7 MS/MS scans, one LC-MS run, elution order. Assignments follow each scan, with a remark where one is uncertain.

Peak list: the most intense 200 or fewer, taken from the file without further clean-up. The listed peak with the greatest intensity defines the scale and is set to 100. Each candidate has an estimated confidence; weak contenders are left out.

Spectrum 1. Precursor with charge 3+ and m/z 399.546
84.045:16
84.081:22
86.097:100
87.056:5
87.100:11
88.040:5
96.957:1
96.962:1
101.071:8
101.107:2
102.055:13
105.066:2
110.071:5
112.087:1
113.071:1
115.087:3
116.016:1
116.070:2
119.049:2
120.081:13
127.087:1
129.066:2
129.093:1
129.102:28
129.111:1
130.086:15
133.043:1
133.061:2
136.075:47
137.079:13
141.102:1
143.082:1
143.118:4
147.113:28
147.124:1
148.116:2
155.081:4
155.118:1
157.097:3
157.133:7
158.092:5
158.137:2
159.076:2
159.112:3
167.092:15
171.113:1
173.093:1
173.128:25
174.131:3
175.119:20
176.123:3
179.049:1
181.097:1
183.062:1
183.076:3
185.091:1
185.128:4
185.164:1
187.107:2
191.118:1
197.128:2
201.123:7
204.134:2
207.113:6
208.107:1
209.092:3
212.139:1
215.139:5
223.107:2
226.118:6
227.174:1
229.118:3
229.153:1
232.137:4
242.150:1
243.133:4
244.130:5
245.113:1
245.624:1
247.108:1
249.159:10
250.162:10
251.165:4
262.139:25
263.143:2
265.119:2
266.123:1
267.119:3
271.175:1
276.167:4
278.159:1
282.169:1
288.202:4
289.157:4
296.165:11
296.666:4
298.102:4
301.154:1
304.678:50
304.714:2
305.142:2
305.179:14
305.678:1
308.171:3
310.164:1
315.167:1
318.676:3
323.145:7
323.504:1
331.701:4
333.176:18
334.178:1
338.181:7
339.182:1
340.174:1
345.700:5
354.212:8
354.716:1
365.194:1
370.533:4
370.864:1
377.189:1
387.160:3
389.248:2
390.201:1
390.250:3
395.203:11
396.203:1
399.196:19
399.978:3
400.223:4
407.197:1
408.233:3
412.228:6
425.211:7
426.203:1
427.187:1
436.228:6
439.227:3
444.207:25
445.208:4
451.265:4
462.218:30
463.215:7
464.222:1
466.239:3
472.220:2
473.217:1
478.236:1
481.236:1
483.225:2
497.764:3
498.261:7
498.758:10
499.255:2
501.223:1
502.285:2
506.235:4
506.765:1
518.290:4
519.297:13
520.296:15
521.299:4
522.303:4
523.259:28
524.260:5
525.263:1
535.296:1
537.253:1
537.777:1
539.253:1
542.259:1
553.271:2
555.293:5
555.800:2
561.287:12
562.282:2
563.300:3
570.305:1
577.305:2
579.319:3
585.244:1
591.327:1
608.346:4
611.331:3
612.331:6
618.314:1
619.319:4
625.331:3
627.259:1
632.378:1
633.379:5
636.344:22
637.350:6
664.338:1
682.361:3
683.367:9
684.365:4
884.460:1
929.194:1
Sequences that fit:
#1 SLH[Carbamidomethyl]QLVEADK [0.70]
#2 something unlisted [0.30]
Explained peaks: 86.10 Imm-L/I | 462.22 y4 | 129.10 y1-18 | 147.11 y1 | 523.26 b4 | 262.14 y2 | 444.21 y4-18 | 173.13 a2 | 84.08 Imm-K-17 | 636.34 b5 | 333.18 y3 | 84.05 Imm-E-18 | 167.09 y3^2+ | 130.09 y1-17 | 102.06 Imm-E | 561.29 y5 | 87.10 Imm-L/I 13C | 395.20 b3 | 498.76 y8^2+ | 101.07 Imm-Q | 201.12 b2 | 323.15 int. H[Carbamidomethyl]Q | 436.23 int. LH[Carbamidomethyl]Q | 637.35 b5 13C | 524.26 b4 13C | 88.04 Imm-D | 110.07 Imm-H | 244.13 y2-18 | 370.53 y9^3+ | 619.32 b5-17 | 608.35 a5 | 506.24 b4-17 | 445.21 y4-18 13C | 308.17 int. LH[Carbamidomethyl] | 174.13 a2 13C | 229.12 int. VE | 318.68 b5^2+ | 101.11 Imm-K | 148.12 y1 13C | 263.14 y2 13C | 245.11 y2-17 | 334.18 y3 13C | 377.19 b3-18 | 315.17 y3-18 | 396.20 b3 13C | 535.30 int. H[Carbamidomethyl]QLV | 525.26 b4 13C2 | 242.15 int. QL | 310.16 b5-17^2+ | 370.86 y9^3+ 13C

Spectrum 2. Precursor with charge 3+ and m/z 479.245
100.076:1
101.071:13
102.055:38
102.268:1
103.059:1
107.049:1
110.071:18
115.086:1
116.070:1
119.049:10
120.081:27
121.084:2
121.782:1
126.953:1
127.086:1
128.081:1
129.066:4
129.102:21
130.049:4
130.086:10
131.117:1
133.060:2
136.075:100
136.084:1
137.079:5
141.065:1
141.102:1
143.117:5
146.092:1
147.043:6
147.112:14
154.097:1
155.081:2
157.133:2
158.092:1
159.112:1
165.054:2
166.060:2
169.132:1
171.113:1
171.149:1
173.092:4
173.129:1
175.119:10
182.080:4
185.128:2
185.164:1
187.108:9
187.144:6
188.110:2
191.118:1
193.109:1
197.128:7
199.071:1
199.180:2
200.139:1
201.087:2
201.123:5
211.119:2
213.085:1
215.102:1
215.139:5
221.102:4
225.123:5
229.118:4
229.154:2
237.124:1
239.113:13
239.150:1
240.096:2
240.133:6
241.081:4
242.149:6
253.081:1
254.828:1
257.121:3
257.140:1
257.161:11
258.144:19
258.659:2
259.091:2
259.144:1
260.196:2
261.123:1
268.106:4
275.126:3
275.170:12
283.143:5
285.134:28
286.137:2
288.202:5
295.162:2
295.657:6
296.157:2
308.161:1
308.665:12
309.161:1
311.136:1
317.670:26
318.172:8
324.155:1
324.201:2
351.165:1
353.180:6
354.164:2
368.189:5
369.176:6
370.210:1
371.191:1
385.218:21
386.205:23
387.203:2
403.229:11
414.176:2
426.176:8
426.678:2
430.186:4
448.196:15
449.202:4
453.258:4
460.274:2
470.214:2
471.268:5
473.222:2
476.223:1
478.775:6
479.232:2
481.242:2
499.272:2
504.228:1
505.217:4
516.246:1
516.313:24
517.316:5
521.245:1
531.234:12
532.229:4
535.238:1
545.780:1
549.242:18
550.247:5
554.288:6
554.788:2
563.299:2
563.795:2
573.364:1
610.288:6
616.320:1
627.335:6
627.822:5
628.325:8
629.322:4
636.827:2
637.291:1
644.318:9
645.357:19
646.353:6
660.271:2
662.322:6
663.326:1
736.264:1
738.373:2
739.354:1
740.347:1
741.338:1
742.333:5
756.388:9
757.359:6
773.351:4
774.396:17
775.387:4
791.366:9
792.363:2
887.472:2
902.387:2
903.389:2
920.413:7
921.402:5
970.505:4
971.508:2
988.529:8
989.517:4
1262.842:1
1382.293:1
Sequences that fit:
#1 YFHTIEELQQK [0.99]
Calculated mass: 1434.7143 Da; Intensity explained: 66%; Taxon: Homo sapiens; Order not shown by the fragments: none
Explained peaks: 136.08 Imm-Y | 102.06 Imm-E | 285.13 int. FH | 120.08 Imm-F | 516.31 y4 | 386.21 y3-17 | 385.22 y3-18 | 129.10 y1-18 | 645.36 y5 | 258.14 y2-17 | 110.07 Imm-H | 549.24 b4 | 774.40 y6 | 448.20 b3 | 147.11 y1 | 239.11 int. HT | 101.07 Imm-Q | 275.17 y2 | 531.23 b4-18 | 403.23 y3 | 257.16 y2-18 | 130.09 y1-17 | 791.37 b6 | 756.39 y6-18 | 644.32 b5-18 | 988.53 y8 | 628.33 y5-17 | 197.13 int. TI-18 | 920.41 b7 | 662.32 b5 | 242.15 int. LQ | 187.14 int. TI-28 | 554.29 y9-18^2+ | 353.18 int. ELQ-18 | 215.14 int. TI | 550.25 b4 13C | 517.32 y4 13C | 627.82 y10-18^2+ | 283.14 a2 | 137.08 Imm-Y 13C | 449.20 b3 13C | 221.10 int. HT-18 | 241.08 int. EE-18 | 773.35 b6-18 | 970.51 y8-18 | 430.19 b3-18 | 275.13 b4^2+ | 792.36 b6 13C | 636.83 y10^2+ | 211.12 int. HT-28 | 554.79 y9-18^2+ 13C | 286.14 int. FH 13C | 563.30 y9^2+ | 971.51 y8-18 13C | 473.22 int. TIEE | 259.09 int. EE | 887.47 y7 | 258.66 y4^2+ | 481.24 int. HTIE | 121.08 Imm-F 13C | 663.33 b5 13C | 259.14 y2-17 13C | 370.21 int. LQQ | 371.19 int. ELQ | 311.14 b2 | 103.06 Imm-E 13C | 257.14 int. FH-28

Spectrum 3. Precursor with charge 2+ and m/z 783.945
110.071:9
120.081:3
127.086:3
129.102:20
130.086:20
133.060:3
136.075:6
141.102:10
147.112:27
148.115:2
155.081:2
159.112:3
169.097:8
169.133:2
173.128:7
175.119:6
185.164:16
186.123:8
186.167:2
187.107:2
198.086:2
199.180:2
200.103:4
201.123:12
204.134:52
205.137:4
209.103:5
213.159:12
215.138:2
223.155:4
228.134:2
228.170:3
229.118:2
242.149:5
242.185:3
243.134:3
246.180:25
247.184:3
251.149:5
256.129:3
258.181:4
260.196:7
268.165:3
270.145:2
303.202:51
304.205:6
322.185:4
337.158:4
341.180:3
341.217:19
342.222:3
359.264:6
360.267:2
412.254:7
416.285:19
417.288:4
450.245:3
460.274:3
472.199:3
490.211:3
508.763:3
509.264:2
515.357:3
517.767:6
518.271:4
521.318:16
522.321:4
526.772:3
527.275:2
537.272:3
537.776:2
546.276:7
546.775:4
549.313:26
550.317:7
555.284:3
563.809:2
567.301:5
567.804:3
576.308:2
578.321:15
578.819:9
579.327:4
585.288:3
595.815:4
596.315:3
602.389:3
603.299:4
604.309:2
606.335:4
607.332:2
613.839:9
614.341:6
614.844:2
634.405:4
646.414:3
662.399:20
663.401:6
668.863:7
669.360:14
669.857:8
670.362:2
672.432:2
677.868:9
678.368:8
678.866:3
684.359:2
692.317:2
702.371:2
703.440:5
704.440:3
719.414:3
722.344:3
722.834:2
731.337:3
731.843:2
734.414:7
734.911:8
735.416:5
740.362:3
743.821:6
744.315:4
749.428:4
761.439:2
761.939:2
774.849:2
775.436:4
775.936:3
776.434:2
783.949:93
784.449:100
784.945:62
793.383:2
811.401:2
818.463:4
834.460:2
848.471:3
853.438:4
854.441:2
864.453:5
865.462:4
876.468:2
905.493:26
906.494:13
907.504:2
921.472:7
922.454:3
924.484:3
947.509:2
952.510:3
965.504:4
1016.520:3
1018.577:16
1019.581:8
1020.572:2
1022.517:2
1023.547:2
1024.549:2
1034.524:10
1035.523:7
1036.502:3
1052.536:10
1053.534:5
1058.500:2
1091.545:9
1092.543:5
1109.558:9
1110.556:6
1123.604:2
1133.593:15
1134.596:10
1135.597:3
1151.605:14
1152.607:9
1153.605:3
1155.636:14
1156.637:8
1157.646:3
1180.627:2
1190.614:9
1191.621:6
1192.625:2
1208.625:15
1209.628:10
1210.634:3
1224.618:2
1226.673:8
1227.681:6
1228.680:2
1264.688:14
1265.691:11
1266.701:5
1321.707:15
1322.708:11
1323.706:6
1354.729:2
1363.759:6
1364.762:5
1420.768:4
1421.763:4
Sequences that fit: unknown

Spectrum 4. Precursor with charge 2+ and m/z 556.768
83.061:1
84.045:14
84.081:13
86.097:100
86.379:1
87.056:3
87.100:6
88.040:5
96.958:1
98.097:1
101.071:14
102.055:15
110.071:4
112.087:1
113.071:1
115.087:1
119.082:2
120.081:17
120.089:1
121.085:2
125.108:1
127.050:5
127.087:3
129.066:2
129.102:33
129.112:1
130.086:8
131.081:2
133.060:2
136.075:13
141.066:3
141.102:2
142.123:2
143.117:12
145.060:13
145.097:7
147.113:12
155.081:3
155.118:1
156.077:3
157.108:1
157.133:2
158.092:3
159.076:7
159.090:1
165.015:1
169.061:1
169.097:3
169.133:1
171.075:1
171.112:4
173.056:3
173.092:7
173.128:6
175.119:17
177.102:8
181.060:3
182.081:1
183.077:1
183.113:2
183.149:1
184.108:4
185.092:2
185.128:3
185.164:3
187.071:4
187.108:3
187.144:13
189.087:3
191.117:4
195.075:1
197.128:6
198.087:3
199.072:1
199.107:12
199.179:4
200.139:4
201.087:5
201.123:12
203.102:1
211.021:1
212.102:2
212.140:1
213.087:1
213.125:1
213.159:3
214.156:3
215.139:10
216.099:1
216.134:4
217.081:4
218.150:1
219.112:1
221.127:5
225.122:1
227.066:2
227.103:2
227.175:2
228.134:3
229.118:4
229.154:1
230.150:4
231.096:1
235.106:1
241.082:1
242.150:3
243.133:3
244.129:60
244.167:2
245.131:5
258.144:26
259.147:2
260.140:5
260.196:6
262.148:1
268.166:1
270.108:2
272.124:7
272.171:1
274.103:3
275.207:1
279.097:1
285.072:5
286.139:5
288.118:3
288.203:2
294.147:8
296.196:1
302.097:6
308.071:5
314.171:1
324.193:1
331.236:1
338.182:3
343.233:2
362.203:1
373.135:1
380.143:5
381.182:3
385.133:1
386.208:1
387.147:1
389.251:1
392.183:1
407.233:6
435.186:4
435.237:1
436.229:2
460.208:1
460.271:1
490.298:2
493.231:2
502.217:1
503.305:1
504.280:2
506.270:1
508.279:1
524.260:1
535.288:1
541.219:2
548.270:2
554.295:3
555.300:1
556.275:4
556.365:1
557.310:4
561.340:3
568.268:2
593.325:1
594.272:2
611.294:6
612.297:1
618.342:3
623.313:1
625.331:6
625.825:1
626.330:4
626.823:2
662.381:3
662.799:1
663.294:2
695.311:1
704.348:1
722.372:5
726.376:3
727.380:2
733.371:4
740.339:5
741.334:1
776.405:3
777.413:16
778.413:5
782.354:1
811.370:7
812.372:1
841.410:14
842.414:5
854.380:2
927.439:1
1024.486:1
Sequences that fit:
#1 [Carbamidomethyl]-DVDTAFLM[Oxidation]K [0.50]
#2 D[Carbamidomethyl]VDTAFLM[Oxidation]K [0.25]
#3 something unlisted [0.25]
Explained peaks under the best match: 86.10 Imm-L/I | 244.13 a2 | 129.10 y1-18 | 120.08 Imm-F | 777.41 y7-64 | 841.41 y7 | 84.08 Imm-K-17 | 145.06 a1 | 147.11 y1 | 130.09 y1-17 | 294.15 y2 | 272.12 b2 | 87.10 Imm-L/I 13C | 625.33 y5 | 407.23 y3 | 778.41 y7-64 13C | 842.41 y7 13C | 245.13 a2 13C | 88.04 Imm-D | 435.19 int. DTAF | 626.33 y5 13C | 230.15 y2-64 | 726.38 y6 | 173.06 b1 | 554.30 y4 | 662.38 y6-64 | 288.12 int. DTA | 561.34 y5-64 | 270.11 int. DTA-18 | 121.09 Imm-F 13C | 541.22 b5-18 | 490.30 y4-64 | 727.38 y6 13C | 343.23 y3-64 | 555.30 y4 13C | 387.15 b3

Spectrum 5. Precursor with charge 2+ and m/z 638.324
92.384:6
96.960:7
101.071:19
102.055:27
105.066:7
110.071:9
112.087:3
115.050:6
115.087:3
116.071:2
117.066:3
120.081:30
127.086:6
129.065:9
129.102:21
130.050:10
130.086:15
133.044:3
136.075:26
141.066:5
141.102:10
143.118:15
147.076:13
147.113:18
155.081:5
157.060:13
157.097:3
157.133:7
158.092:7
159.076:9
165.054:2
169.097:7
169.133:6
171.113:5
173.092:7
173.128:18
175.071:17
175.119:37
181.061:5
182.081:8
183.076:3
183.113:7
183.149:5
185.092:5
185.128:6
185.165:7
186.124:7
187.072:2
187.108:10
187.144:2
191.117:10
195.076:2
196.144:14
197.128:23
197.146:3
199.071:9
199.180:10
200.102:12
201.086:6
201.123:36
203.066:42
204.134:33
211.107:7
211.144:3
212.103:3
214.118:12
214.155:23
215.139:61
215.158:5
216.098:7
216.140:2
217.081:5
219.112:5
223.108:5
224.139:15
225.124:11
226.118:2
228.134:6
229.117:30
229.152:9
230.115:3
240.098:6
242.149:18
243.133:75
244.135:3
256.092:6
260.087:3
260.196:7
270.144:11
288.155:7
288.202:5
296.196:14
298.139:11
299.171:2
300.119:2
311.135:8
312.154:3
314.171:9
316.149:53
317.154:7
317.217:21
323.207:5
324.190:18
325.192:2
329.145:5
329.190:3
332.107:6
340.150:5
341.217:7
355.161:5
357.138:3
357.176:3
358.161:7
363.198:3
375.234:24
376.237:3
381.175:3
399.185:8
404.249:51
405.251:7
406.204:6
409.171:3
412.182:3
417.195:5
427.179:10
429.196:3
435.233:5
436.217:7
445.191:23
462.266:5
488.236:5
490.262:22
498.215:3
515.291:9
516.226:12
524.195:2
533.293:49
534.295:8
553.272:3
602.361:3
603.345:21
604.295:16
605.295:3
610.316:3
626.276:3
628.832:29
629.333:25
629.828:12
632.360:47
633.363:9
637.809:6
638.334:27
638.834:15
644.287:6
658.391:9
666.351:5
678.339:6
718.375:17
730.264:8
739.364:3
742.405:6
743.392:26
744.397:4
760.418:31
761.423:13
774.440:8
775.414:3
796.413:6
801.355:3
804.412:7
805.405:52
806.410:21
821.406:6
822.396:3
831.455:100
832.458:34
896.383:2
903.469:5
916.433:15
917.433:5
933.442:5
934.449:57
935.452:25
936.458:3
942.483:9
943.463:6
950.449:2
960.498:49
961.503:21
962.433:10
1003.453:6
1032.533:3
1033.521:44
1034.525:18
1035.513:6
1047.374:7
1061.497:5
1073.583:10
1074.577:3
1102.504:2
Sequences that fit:
#1 SDLEAQVESLK[Carbamidomethyl] [0.45]
#2 something unlisted [0.55]
Explained peaks: 831.46 y7 | 316.15 b3 | 404.25 y3 | 960.50 y8 | 533.29 y4 | 632.36 y5 | 203.07 b2 | 832.46 y7 13C | 204.13 y1 | 760.42 y6 | 102.06 Imm-E | 743.39 y6-17 | 445.19 b4 | 317.22 y2 | 961.50 y8 13C | 101.07 Imm-Q | 175.07 a2 | 761.42 y6 13C | 516.23 b5 | 298.14 b3-18 | 1073.58 y9 | 427.18 b4-18 | 187.11 y1-17 | 633.36 y5 13C | 942.48 y8-18 | 314.17 int. LEA | 534.30 y4 13C | 311.14 int. EAQ-18 | 288.16 a3 | 358.16 int. DLE | 186.12 y1-18 | 405.25 y3 13C | 317.15 b3 13C | 943.46 y8-17 | 742.41 y6-18 | 644.29 b6 | 329.15 int. EAQ | 417.20 a4 | 488.24 a5 | 340.15 int. DLE-18 | 744.40 y6-17 13C | 626.28 b6-18 | 357.18 int. QVE | 429.20 int. DLEA | 498.22 b5-18 | 299.17 int. AQV

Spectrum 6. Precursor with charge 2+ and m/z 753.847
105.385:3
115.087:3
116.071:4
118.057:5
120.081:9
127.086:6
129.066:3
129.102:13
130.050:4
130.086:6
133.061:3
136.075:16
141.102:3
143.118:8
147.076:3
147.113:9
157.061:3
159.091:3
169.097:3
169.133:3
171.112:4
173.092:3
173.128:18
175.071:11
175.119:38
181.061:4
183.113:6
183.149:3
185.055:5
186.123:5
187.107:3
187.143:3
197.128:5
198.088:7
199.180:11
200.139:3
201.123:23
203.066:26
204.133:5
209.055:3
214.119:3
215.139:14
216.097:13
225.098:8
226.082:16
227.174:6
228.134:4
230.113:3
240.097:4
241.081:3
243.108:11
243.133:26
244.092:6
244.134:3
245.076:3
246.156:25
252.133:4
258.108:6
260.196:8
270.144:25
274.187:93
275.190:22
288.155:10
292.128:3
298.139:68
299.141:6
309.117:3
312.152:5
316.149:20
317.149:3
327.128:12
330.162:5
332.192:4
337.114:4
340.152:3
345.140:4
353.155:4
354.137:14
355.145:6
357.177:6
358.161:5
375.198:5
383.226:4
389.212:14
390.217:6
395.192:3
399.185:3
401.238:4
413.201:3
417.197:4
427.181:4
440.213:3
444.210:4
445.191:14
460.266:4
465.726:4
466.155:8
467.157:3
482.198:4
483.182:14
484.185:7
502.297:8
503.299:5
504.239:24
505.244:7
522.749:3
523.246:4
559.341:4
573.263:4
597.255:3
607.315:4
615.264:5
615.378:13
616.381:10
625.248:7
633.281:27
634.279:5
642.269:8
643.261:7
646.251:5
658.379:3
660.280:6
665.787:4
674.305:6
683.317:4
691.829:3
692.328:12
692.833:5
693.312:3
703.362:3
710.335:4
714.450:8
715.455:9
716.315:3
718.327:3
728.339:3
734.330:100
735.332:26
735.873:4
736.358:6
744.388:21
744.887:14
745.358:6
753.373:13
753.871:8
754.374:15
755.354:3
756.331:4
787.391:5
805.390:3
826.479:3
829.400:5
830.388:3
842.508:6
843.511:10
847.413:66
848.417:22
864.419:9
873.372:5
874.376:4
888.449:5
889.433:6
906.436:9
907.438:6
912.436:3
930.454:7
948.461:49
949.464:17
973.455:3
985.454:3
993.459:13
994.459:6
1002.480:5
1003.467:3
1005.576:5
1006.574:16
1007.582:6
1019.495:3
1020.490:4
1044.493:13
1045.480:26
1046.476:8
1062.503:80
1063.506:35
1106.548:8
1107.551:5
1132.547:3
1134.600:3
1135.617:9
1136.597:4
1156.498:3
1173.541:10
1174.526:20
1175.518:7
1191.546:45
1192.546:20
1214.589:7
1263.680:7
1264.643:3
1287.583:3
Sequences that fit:
#1 DSLENTLTET[Formyl]EAR [0.90]
Calculated mass: 1505.6845 Da; Intensity explained: 54%; Order not shown by the fragments: D1-S2
Explained peaks: 734.33 y6 | 1062.50 y9 | 298.14 b3-18 | 847.41 y7 | 948.46 y8 | 1191.55 y10 | 175.12 y1 | 1063.51 y9 13C | 633.28 y5 | 735.33 y6 13C | 243.13 int. LE | 203.07 b2 | 1045.48 y9-17 | 246.16 y2 | 504.24 y4 | 201.12 int. SL | 848.42 y7 13C | 316.15 b3 | 1192.55 y10 13C | 1174.53 y10-17 | 173.13 int. SL-28 | 949.46 y8 13C | 226.08 int. EN-18 | 215.14 int. TL | 445.19 b4 | 1044.49 y9-18 | 216.10 int. NT | 327.13 int. ENT-18 | 175.07 a2 | 288.16 a3 | 1173.54 y10-18 | 1046.48 y9-17 13C | 642.27 b6-18 | 198.09 int. NT-18 | 930.45 y8-18 | 505.24 y4 13C | 643.26 b6-17 | 299.14 b3-18 13C | 244.09 int. EN | 660.28 b6 | 357.18 int. LEN | 183.11 int. SL-18 | 197.13 int. TL-18 | 185.06 b2-18 | 634.28 y5 13C | 829.40 y7-18 | 375.20 y3 | 330.16 int. SLE | 345.14 int. ENT | 417.20 a4 | 523.25 y9-17^2+ | 427.18 b4-18 | 444.21 int. SLEN | 465.73 y8-18^2+ | 317.15 b3 13C | 716.32 y6-18 | 244.13 int. LE 13C | 985.45 b9-18 | 830.39 y7-17 | 187.14 int. TL-28 | 522.75 y9-18^2+

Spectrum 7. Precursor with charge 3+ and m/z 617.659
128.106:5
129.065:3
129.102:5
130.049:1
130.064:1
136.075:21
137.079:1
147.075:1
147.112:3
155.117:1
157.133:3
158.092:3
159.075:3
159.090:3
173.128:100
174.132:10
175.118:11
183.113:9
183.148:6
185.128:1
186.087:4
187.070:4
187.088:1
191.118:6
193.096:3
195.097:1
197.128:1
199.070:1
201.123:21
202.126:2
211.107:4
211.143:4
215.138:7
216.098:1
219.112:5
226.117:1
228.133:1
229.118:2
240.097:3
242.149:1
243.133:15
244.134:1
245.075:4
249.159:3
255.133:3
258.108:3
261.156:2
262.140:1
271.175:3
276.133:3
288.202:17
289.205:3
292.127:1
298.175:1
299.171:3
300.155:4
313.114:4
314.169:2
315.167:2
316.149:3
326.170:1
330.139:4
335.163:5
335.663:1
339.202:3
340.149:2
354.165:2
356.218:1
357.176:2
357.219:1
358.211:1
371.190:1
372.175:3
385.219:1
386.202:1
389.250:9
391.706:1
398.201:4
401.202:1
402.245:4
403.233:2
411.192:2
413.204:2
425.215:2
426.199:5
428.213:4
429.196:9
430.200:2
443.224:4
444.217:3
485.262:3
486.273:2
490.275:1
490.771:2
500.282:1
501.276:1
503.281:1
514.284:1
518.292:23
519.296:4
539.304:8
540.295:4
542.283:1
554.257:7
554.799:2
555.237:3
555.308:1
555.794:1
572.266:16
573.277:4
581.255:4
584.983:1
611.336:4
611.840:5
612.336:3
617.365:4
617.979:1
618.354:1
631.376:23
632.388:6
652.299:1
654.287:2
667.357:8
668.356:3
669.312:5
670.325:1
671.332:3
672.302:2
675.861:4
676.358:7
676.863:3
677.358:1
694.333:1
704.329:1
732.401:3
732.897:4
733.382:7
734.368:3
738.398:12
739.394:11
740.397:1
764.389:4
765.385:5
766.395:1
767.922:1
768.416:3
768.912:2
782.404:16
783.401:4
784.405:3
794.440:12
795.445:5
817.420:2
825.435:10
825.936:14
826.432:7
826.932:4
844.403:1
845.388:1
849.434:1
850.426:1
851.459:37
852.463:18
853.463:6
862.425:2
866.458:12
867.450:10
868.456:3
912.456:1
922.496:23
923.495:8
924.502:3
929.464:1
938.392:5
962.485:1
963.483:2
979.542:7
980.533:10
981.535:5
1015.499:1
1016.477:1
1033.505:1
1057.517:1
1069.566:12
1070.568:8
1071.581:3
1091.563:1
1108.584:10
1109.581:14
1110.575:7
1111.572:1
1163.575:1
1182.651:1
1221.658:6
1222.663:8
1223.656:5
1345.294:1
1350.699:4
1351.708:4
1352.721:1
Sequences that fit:
#1 QSNLEPLFAGYIETLR [0.99]
Calculated mass: 1849.9574 Da; Intensity explained: 35%; Taxon: Homo sapiens; Order not shown by the fragments: Q1-S2
Explained peaks: 851.46 y7 | 631.38 y5 | 518.29 y4 | 922.50 y8 | 136.08 Imm-Y | 852.46 y7 13C | 288.20 y2 | 782.40 b7 | 572.27 b5 | 794.44 y6 | 1069.57 y9 | 175.12 y1 | 389.25 y3 | 923.50 y8 13C | 1070.57 y9 13C | 554.26 b5-18 | 853.46 y7 13C2 | 795.45 y6 13C | 426.20 b4-17 | 669.31 b6 | 783.40 b7 13C | 443.22 b4 | 519.30 y4 13C | 313.11 b3-17 | 764.39 b7-18 | 330.14 b3 | 784.41 b7 13C2 | 271.18 y2-17 | 289.21 y2 13C | 924.50 y8 13C2 | 1071.58 y9 13C2 | 276.13 int. FAG | 158.09 y1-17 | 555.24 b5-17 | 486.27 int. PLFAG | 357.18 int. NLE | 425.22 b4-18 | 315.17 int. SNL | 137.08 Imm-Y 13C | 216.10 b2 | 929.46 b8 | 500.28 y4-18 | 199.07 b2-17 | 1182.65 y10 | 292.13 int. AGY | 358.21 int. PLF

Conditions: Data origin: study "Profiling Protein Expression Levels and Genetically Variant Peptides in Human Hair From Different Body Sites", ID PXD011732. The biological material was derived from Homo sapiens. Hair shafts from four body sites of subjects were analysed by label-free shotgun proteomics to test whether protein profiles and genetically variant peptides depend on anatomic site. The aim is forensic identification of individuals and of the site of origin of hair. Protease for the digest: trypsin. Mass spectrometer Q Exactive, fragmentation HCD.